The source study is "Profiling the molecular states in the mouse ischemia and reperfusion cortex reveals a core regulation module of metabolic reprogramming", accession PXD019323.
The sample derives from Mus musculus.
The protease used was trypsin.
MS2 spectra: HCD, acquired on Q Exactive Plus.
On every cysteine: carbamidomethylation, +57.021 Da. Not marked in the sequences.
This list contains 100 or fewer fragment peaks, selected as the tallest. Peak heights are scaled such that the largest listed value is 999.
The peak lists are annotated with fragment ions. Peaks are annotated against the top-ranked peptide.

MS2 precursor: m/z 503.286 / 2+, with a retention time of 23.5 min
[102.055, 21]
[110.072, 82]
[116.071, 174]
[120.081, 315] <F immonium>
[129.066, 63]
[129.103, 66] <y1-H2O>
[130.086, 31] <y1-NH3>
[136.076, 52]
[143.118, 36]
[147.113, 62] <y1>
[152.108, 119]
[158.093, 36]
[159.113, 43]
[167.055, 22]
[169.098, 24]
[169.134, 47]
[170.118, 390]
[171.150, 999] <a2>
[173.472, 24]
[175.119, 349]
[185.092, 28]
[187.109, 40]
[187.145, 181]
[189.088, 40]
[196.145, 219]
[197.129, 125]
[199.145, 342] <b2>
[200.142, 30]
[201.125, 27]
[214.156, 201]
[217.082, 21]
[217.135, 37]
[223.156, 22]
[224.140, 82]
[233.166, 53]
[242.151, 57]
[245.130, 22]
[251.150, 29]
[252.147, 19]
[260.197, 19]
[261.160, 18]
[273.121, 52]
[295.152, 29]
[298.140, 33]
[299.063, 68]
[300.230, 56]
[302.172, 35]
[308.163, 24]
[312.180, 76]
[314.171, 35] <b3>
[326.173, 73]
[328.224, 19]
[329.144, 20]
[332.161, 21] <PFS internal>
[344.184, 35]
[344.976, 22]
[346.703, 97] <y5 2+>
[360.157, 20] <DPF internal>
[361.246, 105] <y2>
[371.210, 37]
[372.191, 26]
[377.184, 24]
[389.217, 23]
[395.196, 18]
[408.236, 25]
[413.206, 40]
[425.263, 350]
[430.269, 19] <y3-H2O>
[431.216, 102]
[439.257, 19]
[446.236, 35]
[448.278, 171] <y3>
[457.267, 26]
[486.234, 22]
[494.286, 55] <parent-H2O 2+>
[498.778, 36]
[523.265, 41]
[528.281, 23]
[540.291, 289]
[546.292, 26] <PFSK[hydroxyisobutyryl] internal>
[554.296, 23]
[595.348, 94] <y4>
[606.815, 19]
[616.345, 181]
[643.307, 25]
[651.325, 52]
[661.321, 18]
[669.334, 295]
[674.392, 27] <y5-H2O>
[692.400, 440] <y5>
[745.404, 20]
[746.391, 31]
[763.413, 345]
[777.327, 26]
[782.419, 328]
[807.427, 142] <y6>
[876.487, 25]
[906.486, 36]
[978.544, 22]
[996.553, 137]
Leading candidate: VVDPFSK[hydroxyisobutyryl]K, probability 90%
Modified residues: hydroxyisobutyrylation on K7 | Formula: C47H76N10O14 | Calculated mass: 1004.5542 Da | Matched intensity: 34% | Residues whose order the peaks leave open: none